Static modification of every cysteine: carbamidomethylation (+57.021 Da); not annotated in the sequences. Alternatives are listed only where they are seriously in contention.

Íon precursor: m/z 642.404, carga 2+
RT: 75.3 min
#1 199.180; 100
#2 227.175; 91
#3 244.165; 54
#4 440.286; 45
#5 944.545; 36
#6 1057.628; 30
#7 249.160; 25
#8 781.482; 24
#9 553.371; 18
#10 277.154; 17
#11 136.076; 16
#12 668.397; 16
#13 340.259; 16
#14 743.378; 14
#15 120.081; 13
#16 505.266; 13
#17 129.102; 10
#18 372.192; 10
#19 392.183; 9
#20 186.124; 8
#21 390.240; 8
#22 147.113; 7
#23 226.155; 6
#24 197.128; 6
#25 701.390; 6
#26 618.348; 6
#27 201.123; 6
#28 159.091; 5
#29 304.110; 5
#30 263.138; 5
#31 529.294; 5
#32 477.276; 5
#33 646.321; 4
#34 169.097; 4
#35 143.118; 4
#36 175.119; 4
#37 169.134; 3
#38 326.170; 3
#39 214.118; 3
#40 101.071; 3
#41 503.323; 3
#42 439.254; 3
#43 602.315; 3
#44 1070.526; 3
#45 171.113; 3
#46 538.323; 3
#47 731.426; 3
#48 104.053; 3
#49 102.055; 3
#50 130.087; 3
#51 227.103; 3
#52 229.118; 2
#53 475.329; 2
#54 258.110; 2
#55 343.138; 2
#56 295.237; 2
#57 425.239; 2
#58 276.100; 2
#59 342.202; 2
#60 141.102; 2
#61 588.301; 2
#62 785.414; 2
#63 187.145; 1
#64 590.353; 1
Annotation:
y1-H2O	129.102
y1-NH3	130.087
imm(Y)	136.076
y1	147.113
int. PV-CO	169.134
int. PV	197.128
a2	199.180
int. LD-CO	201.123
y2-H2O	226.155
b2	227.175
int. LD	229.118
y2	244.165
int. IY-CO	249.160
int. IY	277.154
int. DIP	326.170
b3	340.259
int. LDI	342.202
int. IIY	390.240
int. YLD	392.183
int. DIPV	425.239
int. LDIP	439.254
y4	440.286
a4	475.329
b4	503.323
int. IYLD	505.266
y5	553.371
y6	668.397
y7	781.482
y8	944.545
y9	1057.628
Match: LIIYLDIPVPK (99%)
Molecular formula: C64H106N12O15
Monoisotopic mass: 1282.7901 Da
Intensity explained: 80%
Cleavages seen: 8 of 10
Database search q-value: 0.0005
Protein match: NADH dehydrogenase [ubiquinone] 1 alpha subcomplex subunit 10, mitochondrial (PSYICH_LOCUS6308, A0A9P0CRQ9)
Location: 225-235
Species: Psylliodes chrysocephalus
Residues the ladder does not order: P8-V9

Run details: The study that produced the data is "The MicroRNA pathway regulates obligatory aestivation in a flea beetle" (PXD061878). The sample originates from Psylliodes chrysocephalus. The sample: material: whole body, adult females (pool of 4). The sample was digested using trypsin. Instrument used: Q Exactive. Fragmentation used: HCD.